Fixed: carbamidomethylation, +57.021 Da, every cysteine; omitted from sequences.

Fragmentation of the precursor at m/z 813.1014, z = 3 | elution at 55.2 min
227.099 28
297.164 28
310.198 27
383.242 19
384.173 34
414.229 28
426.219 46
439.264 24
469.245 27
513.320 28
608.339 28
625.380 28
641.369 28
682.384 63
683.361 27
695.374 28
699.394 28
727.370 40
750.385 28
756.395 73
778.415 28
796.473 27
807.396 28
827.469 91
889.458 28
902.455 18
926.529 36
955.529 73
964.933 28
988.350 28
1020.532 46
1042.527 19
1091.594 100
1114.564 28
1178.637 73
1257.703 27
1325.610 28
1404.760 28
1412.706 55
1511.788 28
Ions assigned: 682.384 y(6) | 1091.594 y(10) | 1178.637 y(11) +S | 1412.706 y(13) +SM[Oxidation] | 1511.788 y(14) +V | 756.395 y(14)^2+ | 827.469 b(9) | 926.529 b(10) +V | 608.339 y(5)-NH3
Match: ISALQSAGVVVSM[Oxidation]SPAQLGTTIYK
How sure: 0.90
Formula: C107H181N27O35S | Monoisotopic mass: 2436.2934 Da | Matched intensity: 37% | Bond coverage: 6 of 23 | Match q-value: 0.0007 | Neutral mass: 2436.282 Da | Order taken from the database: I1-V9, S12-M13, P15-L18, G19-K24

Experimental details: Enzyme: trypsin.